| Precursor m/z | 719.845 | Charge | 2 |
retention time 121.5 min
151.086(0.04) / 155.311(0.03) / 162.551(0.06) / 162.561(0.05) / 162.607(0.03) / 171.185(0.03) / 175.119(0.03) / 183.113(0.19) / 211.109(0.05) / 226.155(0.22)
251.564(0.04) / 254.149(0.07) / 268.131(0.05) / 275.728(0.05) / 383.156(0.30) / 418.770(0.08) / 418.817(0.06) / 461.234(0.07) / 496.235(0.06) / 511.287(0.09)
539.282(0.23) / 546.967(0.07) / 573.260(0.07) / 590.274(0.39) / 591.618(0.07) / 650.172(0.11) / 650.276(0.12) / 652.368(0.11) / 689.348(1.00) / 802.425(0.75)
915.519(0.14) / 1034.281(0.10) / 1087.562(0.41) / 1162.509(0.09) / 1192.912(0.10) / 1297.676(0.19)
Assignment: AS[+79.9663]LGDLLVENAEK 99%
Molecular formula: C58H100N15O25P
Calculated mass: 1437.6752 Da
Cleavages seen: 6 of 12
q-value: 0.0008
Source protein: Pleckstrin homology domain-containing family O member 2-like (LOC113105660, A0A6P6PQQ8)
Position in protein: 583-595
Stretches of unproven order: A1-L3, G4-D5, N10-K13
Marked peaks: 461.23 y4, 590.27 y5 +E, 689.35 y6 +V, 802.43 y7 +L, 915.52 y8 +L, 1087.56 y10 +GD, 573.26 y5-NH3, 254.15 b3-H3PO4, 539.28 b6-H3PO4, 652.37 b7-H3PO4

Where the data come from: The specimen is from Carassius carassius. The sample: material: brain; extract: phosphopeptides (TiO2 enrichment). Protease used: trypsin. Acquisition was done on Q Exactive.